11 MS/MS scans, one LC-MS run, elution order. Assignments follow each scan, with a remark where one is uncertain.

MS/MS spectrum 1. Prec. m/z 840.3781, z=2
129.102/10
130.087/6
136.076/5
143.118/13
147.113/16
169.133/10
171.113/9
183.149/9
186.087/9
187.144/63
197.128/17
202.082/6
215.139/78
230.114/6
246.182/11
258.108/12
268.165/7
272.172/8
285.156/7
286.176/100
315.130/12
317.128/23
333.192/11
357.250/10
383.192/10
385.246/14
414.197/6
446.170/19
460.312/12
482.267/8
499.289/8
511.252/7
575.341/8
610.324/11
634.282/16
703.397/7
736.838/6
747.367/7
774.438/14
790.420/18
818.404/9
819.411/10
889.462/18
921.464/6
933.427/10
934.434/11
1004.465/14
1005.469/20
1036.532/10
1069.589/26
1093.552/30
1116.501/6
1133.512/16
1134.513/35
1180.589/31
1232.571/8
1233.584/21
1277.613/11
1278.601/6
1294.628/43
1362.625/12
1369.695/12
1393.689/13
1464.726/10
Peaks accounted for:
129.102 → y1-H2O
130.087 → y1-NH3
147.113 → y1
317.128 → b3
333.192 → y2
446.170 → b4
634.282 → y5
747.367 → y6
818.404 → y7
819.411 → y7 isotope
933.427 → y8
934.434 → y8 isotope
1004.465 → y9
1005.469 → y9 isotope
1133.512 → y10
1134.513 → y10 isotope
1232.571 → y11
1233.584 → y11 isotope
Suggested sequence: MGQEVEADALGDEWK selected as M+2
How sure: 99%
Modified residues: none
Taxon: Psylliodes chrysocephalus

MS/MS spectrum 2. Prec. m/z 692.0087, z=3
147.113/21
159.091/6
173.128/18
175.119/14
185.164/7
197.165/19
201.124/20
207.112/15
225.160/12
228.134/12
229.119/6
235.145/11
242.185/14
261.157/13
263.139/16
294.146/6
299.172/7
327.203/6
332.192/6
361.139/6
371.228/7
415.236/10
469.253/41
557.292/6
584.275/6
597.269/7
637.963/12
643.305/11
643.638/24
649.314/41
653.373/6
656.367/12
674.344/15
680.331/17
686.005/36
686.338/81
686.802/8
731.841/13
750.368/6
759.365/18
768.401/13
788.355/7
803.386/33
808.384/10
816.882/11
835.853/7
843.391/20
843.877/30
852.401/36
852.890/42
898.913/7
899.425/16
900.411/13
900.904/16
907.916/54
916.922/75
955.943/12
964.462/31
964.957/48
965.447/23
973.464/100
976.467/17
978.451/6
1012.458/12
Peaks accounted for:
147.113 → y1
201.124 → int DI-CO
225.160 → b2-NH3
228.134 → int IN
229.119 → int DI
242.185 → b2
261.157 → y2
332.192 → y3
371.228 → b3
469.253 → y4
557.292 → b5
584.275 → y5
597.269 → b10++
649.314 → y17+++
680.331 → y6-NH3
686.005 → parent-H2O+++
686.338 → parent-NH3+++
750.368 → y13-H2O++
759.365 → y13++
768.401 → y7
803.386 → b14++
816.882 → y14++
843.391 → y15-H2O++
843.877 → y15-NH3++
852.401 → y15++
898.913 → b16-NH3++
907.916 → y16-H2O++
916.922 → y16++
955.943 → b17-NH3++
964.462 → b17++
964.957 → y17-NH3++
973.464 → y17++
Suggested sequence: KLEADINELEIALDHANK, carrying a calcium ion in place of two protons (+37.947 Da) at an undetermined site
How sure: 90%
Taxon: Psylliodes chrysocephalus

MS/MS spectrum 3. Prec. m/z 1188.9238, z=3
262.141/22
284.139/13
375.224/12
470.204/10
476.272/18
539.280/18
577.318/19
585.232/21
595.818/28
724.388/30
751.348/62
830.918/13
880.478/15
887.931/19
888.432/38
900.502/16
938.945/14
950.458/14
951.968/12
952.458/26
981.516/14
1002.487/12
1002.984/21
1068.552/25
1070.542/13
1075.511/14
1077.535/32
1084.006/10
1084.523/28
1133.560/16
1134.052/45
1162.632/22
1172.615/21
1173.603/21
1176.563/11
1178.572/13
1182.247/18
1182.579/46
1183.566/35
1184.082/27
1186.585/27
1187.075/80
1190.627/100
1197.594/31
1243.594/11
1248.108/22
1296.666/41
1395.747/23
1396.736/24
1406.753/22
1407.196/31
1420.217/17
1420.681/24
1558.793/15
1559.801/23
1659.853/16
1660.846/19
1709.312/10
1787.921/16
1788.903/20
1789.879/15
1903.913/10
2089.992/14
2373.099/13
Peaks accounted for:
262.141 → y2
284.139 → int PW
375.224 → y3
470.204 → int PWGE
476.272 → y4
539.280 → b9++
577.318 → y5
585.232 → int PWGED
595.818 → b10++
724.388 → y6
751.348 → b6
880.478 → y8
887.931 → b15++
888.432 → b15++ isotope
951.968 → b17++
981.516 → y9
1002.487 → b18++
1002.984 → b18++ isotope
1068.552 → y10
1075.511 → b19-NH3++
1077.535 → b9
1084.006 → b19++
1133.560 → b20++
1162.632 → a10
1172.615 → b10-H2O
1173.603 → b10-NH3
1182.247 → parent-NH3+++
1182.579 → parent-NH3+++ isotope
1186.585 → y22++
1190.627 → b10
1197.594 → y11
1296.666 → y12
1395.747 → y13
1558.793 → y14
1559.801 → y14 isotope
1659.853 → b14
1660.846 → b14 isotope
1787.921 → y17
Suggested sequence: VHNERDPTKIPWGEDGATYVVESTGVFTTIDK selected as M+3
How sure: 99%
Modified residues: none
Taxon: Psylliodes chrysocephalus

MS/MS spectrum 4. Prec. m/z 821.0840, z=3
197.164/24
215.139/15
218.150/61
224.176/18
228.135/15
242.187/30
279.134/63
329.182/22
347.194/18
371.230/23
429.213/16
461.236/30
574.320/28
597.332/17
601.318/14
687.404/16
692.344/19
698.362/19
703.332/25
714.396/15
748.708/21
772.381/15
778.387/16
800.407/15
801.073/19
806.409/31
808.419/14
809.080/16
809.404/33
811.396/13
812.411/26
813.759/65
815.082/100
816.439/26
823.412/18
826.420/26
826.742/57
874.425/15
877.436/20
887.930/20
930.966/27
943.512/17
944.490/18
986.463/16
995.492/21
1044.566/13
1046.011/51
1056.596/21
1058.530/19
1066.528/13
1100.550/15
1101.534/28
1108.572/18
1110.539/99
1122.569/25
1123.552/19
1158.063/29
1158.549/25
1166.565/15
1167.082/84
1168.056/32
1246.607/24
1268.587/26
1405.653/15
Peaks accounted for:
215.139 → int TL
218.150 → y2
224.176 → b2-H2O
228.135 → int LN
242.187 → b2
329.182 → y3-H2O
347.194 → y3
371.230 → b3
461.236 → y4
574.320 → y5
597.332 → b10++
601.318 → b5
687.404 → y6
698.362 → b12++
703.332 → y12++
714.396 → b6
778.387 → y20+++
812.411 → b14++
815.082 → parent-H2O+++
874.425 → y15++
887.930 → b15++
930.966 → y16++
943.512 → b8
995.492 → y17++
1046.011 → y18++
1056.596 → b9
1066.528 → y9
1101.534 → y19-H2O++
1110.539 → y19++
1122.569 → b19++
1158.063 → b20++
1158.549 → y20-NH3++
1167.082 → y20++
1268.587 → y11
1405.653 → y12
Suggested sequence: KLETELQTLHSDLDELLNEAK + a sodium ion in place of a proton (+21.982 Da) (site open)
How sure: 90%
Taxon: Psylliodes chrysocephalus

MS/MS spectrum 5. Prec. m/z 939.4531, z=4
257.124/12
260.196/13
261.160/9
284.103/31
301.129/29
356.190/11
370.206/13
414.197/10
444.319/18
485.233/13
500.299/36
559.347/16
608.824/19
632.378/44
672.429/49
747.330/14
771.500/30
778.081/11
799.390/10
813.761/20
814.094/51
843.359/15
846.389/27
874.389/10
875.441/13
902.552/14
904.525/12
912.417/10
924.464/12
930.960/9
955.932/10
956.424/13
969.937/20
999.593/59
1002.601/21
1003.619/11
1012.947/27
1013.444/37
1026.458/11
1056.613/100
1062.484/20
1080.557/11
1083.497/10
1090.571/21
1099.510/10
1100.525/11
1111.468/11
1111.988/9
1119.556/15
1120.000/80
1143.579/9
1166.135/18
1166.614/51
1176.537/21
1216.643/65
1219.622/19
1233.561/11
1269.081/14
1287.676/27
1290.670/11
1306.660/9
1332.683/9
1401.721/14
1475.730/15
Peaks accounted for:
260.196 → y2
284.103 → b2-NH3
301.129 → b2
414.197 → int DLNA
444.319 → y4
500.299 → y9++
559.347 → y5
608.824 → y11++
672.429 → y6
771.500 → y7
843.359 → b7
846.389 → b21+++
874.389 → b14++
902.552 → y8
955.932 → b15++
999.593 → y9
1012.947 → b16++
1013.444 → b16++ isotope
1056.613 → y10
1062.484 → b17++
1099.510 → b9
1111.468 → b18-NH3++
1120.000 → b18++
1176.537 → b19++
1216.643 → y11
1233.561 → b20++
1269.081 → b21++
1287.676 → y12
1401.721 → y13
Suggested sequence: WNPDKSDQKPYMQEYNVDLNAC(+57.02)GPMVLDALIK selected as M+2
How sure: 99%
Modified residues: carbamidomethylation on C22
Taxon: Psylliodes chrysocephalus

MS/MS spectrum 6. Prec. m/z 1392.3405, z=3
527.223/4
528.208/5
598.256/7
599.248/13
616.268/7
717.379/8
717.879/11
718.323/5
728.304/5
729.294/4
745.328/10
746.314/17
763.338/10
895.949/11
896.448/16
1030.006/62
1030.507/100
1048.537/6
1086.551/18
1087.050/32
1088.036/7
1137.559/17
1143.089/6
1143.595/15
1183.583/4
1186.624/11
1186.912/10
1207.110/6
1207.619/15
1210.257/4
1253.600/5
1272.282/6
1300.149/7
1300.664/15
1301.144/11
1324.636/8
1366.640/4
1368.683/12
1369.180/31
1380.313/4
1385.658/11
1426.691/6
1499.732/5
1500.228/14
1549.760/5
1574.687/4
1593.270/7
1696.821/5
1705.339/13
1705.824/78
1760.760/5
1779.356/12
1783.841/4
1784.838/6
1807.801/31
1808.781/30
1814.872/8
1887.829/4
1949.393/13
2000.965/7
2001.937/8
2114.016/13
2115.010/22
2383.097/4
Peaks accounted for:
527.223 → b6-H2O
528.208 → b6-NH3
598.256 → b7-H2O
599.248 → b7-NH3
616.268 → b7
717.379 → y13++
717.879 → y13++ isotope
745.328 → b8-H2O
746.314 → b8-NH3
763.338 → b8
895.949 → y16++
896.448 → y16++ isotope
1030.006 → y19++
1030.507 → y19++ isotope
1048.537 → y9
1086.551 → y20++
1087.050 → y20++ isotope
1143.089 → y21++
1143.595 → y21++ isotope
1186.624 → y10-H2O
1207.619 → y22++
1300.664 → y23++
1324.636 → y36+++
1369.180 → y24++
1385.658 → parent-H2O+++
1426.691 → y25++
1500.228 → y26++
1549.760 → y27++
1593.270 → y28++
1696.821 → y30-H2O++
1705.824 → y30++
1779.356 → y31++
1814.872 → y32++
1949.393 → b36++
2001.937 → b18
2115.010 → b19
2383.097 → b22
Suggested sequence: SNTGGQAFPQSVFDHWQ(+0.98)ILPGNPMEAGTRPYGIVQDTR selected as M+2
How sure: 55%
Other contenders: SNTGGQAFPQSVFDHWQILPGN(+0.98)PMEAGTRPYGIVQDTR selected as M+2 (35%)
Taxon: Psylliodes chrysocephalus

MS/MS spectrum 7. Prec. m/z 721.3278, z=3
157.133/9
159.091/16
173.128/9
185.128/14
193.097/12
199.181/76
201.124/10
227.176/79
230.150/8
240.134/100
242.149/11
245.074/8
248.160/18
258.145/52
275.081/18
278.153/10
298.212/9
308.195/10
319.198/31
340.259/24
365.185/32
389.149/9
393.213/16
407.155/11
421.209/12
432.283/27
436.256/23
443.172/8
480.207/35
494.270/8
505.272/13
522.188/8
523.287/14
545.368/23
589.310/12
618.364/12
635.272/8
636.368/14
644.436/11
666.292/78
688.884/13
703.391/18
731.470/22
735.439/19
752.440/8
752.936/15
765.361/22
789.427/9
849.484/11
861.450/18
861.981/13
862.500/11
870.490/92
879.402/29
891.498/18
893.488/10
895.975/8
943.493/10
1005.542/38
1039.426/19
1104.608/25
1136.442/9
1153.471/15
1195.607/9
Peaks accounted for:
159.091 → imm. W
199.181 → a2
227.176 → b2
242.149 → int LAG
278.153 → y2
298.212 → int LLA
340.259 → b3
365.185 → y3
407.155 → int AGYD
480.207 → y4
666.292 → y5
765.361 → y6
879.402 → y7
1039.426 → y8
1136.442 → y9-NH3
1153.471 → y9
Suggested sequence: LLLAGYDDFNC(+57.02)NVWDSMK selected as M+1
How sure: 99%
Modified residues: carbamidomethylation on C11
Taxon: Psylliodes chrysocephalus

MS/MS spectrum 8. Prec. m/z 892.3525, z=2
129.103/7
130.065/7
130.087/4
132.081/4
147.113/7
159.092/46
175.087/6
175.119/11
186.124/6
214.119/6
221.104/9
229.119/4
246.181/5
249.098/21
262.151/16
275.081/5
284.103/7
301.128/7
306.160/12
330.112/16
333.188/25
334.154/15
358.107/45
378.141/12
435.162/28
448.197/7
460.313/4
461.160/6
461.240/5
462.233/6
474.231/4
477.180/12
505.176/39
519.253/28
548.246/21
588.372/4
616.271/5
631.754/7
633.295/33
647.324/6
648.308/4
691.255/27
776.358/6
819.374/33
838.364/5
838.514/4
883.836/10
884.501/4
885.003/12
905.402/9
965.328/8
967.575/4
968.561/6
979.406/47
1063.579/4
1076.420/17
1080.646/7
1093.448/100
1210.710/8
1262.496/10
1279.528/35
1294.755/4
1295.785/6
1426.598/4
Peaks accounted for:
159.092 → imm. W
175.119 → y1
262.151 → y2
275.081 → int NC(+57.02)
301.128 → int WN
306.160 → int FW-CO
330.112 → a3
333.188 → y3
334.154 → int FW
358.107 → b3
448.197 → int FWN
461.160 → int WNC(+57.02)
462.233 → y4
477.180 → a4
505.176 → b4
519.253 → y5
616.271 → y6-NH3
631.754 → y10-NH3++
633.295 → y6
691.255 → b5
819.374 → y7
883.836 → parent-NH3++
965.328 → b7
979.406 → y8
1076.420 → y9-NH3
1093.448 → y9
1262.496 → y10-NH3
1279.528 → y10
1426.598 → y11
Suggested sequence: C(+39.99)DVFWNC(+57.02)WNGEASR
How sure: 70%

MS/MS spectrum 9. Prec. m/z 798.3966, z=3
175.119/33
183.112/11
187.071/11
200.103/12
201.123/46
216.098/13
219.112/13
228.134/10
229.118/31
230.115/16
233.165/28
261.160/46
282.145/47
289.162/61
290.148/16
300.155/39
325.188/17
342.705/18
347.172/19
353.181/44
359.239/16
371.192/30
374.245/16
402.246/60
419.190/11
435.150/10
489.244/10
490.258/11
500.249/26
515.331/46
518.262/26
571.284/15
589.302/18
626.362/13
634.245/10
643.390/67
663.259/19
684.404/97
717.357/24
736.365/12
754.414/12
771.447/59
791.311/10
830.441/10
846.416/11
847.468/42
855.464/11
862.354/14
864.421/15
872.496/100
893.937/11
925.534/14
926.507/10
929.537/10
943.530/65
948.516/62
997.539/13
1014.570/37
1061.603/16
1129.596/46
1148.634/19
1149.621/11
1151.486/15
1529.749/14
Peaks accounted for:
175.119 → y1
187.071 → int DA
200.103 → int AQ
201.123 → a2
219.112 → int AF
228.134 → int LN
229.118 → b2
230.115 → int TQ
282.145 → b3-H2O
289.162 → y2
290.148 → int AAF
300.155 → b3
347.172 → int FAQ
353.181 → b4-H2O
371.192 → b4
402.246 → y3
435.150 → int FGS(+27.99)D
500.249 → b5-H2O
515.331 → y4
518.262 → b5
571.284 → b6-H2O
589.302 → b6
626.362 → y5-NH3
643.390 → y5
717.357 → b7
754.414 → y6-NH3
771.447 → y6
846.416 → b8-H2O
855.464 → y7-NH3
864.421 → b8
872.496 → y7
893.937 → y16-H2O++
926.507 → y8-NH3
943.530 → y8
997.539 → y9-NH3
1014.570 → y9
1129.596 → y10
1529.749 → y14
Suggested sequence: EVAAFAQFGS(+27.99)DLDAATQQLLNR
How sure: 85%
Modified residues: formylation on S10
Taxon: Psylliodes chrysocephalus

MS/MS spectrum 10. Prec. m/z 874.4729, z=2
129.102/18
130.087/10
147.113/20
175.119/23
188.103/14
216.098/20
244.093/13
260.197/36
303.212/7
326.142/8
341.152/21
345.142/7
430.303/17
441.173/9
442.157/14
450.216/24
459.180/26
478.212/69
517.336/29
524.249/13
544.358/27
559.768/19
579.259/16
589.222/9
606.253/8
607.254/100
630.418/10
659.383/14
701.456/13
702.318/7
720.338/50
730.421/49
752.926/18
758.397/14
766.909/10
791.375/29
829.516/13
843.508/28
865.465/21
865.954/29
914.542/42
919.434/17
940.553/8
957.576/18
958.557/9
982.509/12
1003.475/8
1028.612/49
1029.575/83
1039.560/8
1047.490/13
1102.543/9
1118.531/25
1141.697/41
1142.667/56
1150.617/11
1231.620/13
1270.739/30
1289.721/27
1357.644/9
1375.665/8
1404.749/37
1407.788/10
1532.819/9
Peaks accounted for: none made
Suggested sequence: none found

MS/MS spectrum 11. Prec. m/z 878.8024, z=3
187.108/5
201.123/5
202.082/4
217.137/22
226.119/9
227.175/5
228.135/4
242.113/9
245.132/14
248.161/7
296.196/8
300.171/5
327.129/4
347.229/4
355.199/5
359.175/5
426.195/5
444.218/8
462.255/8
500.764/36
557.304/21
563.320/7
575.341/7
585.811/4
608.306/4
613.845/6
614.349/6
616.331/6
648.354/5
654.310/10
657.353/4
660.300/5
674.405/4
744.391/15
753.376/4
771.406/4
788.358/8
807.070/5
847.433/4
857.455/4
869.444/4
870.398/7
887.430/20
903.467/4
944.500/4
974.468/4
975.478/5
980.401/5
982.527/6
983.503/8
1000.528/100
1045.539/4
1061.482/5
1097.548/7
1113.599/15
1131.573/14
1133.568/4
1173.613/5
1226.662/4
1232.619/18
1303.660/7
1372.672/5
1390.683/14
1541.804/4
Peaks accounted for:
201.123 → int LS
202.082 → int NS
217.137 → a2
227.175 → int IL
228.135 → int LN
245.132 → b2
248.161 → y2
327.129 → int PND
347.229 → y3
359.175 → b3
426.195 → int PNDV
462.255 → y4
500.764 → y9++
575.341 → y5
654.310 → int PNDVLD
660.300 → b6
674.405 → y6
788.358 → b7
870.398 → b8-NH3
887.430 → b8
903.467 → y8
982.527 → y9-H2O
1113.599 → b10
1226.662 → b11
Suggested sequence: MLNSDVQVILLSATM(+15.99)PNDVLDVTK selected as M+2
How sure: 90%
Modified residues: oxidation on M15
Taxon: Psylliodes chrysocephalus

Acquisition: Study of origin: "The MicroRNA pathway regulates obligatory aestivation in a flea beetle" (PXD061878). The sample material stems from Psylliodes chrysocephalus. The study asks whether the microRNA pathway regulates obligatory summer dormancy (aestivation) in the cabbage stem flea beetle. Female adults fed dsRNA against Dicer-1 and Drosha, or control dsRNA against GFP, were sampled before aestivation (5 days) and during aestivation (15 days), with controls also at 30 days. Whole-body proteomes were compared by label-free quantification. Sample conditions: material: whole body, adult females (pool of 4). Digest: trypsin. Which instrument and fragmentation? Q Exactive and HCD.